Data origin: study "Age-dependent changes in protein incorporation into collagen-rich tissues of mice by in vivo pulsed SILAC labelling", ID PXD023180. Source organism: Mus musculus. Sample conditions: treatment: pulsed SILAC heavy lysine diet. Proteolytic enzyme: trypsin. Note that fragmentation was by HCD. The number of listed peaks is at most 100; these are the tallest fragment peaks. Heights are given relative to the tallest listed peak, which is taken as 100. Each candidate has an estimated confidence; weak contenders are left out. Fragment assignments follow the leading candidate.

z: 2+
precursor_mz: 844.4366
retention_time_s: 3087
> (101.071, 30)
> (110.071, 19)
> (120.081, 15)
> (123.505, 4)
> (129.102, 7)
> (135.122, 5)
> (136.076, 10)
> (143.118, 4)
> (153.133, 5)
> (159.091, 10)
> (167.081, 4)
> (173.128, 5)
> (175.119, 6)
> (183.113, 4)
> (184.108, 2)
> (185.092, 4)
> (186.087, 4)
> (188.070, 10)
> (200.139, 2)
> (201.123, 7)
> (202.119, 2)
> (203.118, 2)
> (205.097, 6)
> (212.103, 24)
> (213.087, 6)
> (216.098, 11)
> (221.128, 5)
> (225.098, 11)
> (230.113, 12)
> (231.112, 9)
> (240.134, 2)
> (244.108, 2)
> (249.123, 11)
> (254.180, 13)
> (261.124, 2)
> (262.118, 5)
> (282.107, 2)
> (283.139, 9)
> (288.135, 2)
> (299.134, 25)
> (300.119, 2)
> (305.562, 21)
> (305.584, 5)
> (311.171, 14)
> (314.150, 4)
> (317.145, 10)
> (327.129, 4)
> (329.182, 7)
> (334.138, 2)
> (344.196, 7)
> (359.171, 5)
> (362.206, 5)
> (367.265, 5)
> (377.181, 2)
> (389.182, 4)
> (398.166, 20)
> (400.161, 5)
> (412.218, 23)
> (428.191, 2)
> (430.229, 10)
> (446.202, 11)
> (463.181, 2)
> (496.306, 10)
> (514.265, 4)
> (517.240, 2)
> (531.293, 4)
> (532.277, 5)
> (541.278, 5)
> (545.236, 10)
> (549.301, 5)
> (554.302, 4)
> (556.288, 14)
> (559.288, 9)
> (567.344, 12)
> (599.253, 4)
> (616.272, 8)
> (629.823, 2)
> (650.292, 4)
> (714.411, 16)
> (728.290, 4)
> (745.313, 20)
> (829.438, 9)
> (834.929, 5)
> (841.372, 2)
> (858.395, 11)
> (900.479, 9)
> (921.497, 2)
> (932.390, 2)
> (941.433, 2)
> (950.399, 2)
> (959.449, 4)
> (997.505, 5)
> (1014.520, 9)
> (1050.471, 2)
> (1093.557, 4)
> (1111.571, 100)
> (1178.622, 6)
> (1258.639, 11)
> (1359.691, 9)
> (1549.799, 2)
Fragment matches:
  101.07 Q immonium
  120.08 F immonium
  135.12 y1-H2O
  153.13 y1
  173.13 a2
  183.11 b2-H2O
  201.12 b2
  254.18 y2
  283.14 internal PNA
  299.13 internal SQT-H2O
  311.17 b3-H2O
  317.15 internal SQT
  329.18 b3
  334.14 internal ADF
  359.17 internal FPN
  367.27 y3
  377.18 internal QTF
  398.17 internal PNAD
  412.22 b4-H2O
  430.23 b4
  463.18 internal DFAE
  496.31 y4
  545.24 internal PNADF
  556.29 y10^2+
  559.29 b5-H2O
  567.34 y5
  616.27 internal PNADFA
  629.82 y11^2+
  714.41 y6
  829.44 y7
  900.48 y8
  1014.52 y9
  1093.56 y10-H2O
  1111.57 y10
  1258.64 y11
  1359.69 y12
Likeliest peptide: LSQTFPNADFAEITK[Label:13C(6)] (0.99)
Calculated monoisotopic mass: 1686.8560 Da
Backbone bonds with an ion: 13 of 14
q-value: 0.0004
Neutral mass: 1686.859 Da
Stretches of unproven order: L1-S2